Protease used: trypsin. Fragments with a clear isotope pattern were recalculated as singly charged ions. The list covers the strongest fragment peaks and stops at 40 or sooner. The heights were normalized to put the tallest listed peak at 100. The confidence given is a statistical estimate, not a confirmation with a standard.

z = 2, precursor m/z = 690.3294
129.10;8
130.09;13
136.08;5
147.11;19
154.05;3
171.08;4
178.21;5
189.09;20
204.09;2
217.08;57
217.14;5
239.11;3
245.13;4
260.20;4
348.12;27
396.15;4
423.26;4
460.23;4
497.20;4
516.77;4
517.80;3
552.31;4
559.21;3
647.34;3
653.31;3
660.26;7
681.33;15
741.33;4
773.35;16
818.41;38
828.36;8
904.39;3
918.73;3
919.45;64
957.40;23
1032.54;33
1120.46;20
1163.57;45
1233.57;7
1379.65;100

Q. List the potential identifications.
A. SEMLTHEEYLK, probability 0.99

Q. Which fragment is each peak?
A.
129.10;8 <y1-H2O>
130.09;13 <y1-NH3>
136.08;5 <immonium Y>
147.11;19 <y1>
154.05;3 <?>
171.08;4 <?>
178.21;5 <?>
189.09;20 <a2>
204.09;2 <?>
217.08;57 <b2>
217.14;5 <int(ML-CO)>
239.11;3 <int(TH)>
245.13;4 <int(ML)>
260.20;4 <y2>
348.12;27 <b3>
396.15;4 <int(HEE)>
423.26;4 <y3>
460.23;4 <y7++>
497.20;4 <int(THEE)>
516.77;4 <y8++>
517.80;3 <?>
552.31;4 <y4>
559.21;3 <int(HEEY)>
647.34;3 <?>
653.31;3 <?>
660.26;7 <?>
681.33;15 <?>
741.33;4 <?>
773.35;16 <?>
818.41;38 <y6>
828.36;8 <b7>
904.39;3 <?>
918.73;3 <?>
919.45;64 <y7>
957.40;23 <b8>
1032.54;33 <y8>
1120.46;20 <b9>
1163.57;45 <y9>
1233.57;7 <b10>
1379.65;100 <prec>

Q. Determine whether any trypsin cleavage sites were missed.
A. No missed sites.